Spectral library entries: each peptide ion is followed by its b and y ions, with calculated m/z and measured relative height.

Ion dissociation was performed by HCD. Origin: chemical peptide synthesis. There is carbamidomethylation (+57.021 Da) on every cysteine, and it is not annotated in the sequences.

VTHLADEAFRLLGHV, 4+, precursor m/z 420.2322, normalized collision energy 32
118.0863 19 y1
169.5948 3 b3²⁺
201.1234 3 b2
255.1452 73 y2
312.1666 69 y3
319.1689 8 b6²⁺
338.1823 88 b3
347.7216 8 y6²⁺
421.2558 51 y7²⁺
425.2507 18 y4
451.2664 24 b4
456.7743 84 y8²⁺
493.2685 90 y13³⁺
520.9476 18 b14³⁺
521.2957 66 y9²⁺
522.3035 18 b5
526.9511 62 y14³⁺
538.3348 11 y5
570.7935 8 b10²⁺
578.8091 54 y10²⁺
614.3276 97 y11²⁺
627.3355 4 b11²⁺
637.3304 25 b6
670.8697 100 y12²⁺
694.4359 12 y6
766.3730 5 b7
841.5043 17 y7
912.5414 18 y8
1041.5840 9 y9
1156.6110 16 y10
1227.6481 8 y11

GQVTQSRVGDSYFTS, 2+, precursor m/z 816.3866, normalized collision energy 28
106.0499 3 y1
186.0873 100 b2
207.0975 69 y2
285.1557 35 b3
354.1660 19 y3
386.2034 17 b4
514.2620 5 b5
514.7596 3 b10²⁺
517.2293 3 y4
558.2756 14 b11²⁺
601.2940 3 b6
639.8073 23 b12²⁺
713.3415 17 b13²⁺
723.8466 2 y13²⁺
757.3951 30 b7
763.8654 20 b14²⁺
776.3098 2 y7
856.4636 26 b8
875.3781 5 y8
913.4850 12 b9
1028.5120 31 b10
1031.4792 9 y9
1115.5439 32 b11
1118.5112 26 y10
1246.5698 17 y11
1278.6073 74 b12
1347.6176 41 y12
1425.6757 37 b13
1446.6859 16 y13

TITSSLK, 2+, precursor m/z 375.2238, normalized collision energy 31
147.1128 23 y1
215.1390 14 b2
260.1969 16 y2
347.2289 18 y3
434.2609 13 y4
535.3086 100 y5
648.3926 7 y6

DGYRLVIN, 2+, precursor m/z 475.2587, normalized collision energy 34
133.0608 100 y1
173.0557 2 b2
246.1448 20 y2
303.1557 3 b5²⁺
352.6899 3 b6²⁺
492.2201 10 b4
605.3042 21 b5
614.3984 3 y5
704.3726 68 b6
777.4617 2 y6
817.4567 30 b7

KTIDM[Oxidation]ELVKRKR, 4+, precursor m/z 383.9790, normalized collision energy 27
175.1190 20 y1
229.6341 3 b4²⁺
267.1924 10 y6³⁺
294.2086 8 y4²⁺
303.1518 3 b5²⁺
303.2139 2 y2
343.2340 8 b3
343.7428 73 y5²⁺
359.2183 58 y8³⁺
397.5606 8 y9³⁺
400.2849 100 y6²⁺
435.2553 10 y10³⁺
458.2609 40 b4
464.8062 93 y7²⁺
468.9379 18 y11³⁺
538.3239 20 y8²⁺
595.8373 84 y9²⁺
605.2963 7 b5
615.8474 2 b10²⁺
652.3794 6 y10²⁺
734.3389 8 b6

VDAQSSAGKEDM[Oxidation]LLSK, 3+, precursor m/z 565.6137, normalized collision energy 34
147.1128 31 y1
215.1026 100 b2
234.1448 75 y2
286.1397 13 b3
347.2289 23 y3
460.3130 8 y4
490.2601 5 y8²⁺
518.7708 18 y9²⁺
554.2894 18 y10²⁺
588.2624 3 b6
597.8054 23 y11²⁺
607.3484 15 y5
641.3214 57 y12²⁺
705.3506 12 y13²⁺
716.3210 2 b8
722.3753 10 y6
740.8692 47 y14²⁺
798.3827 53 y15²⁺
851.4179 19 y7
979.5129 4 y8
1036.5343 30 y9
1107.5714 13 y10
1194.6035 11 y11
1281.6355 21 y12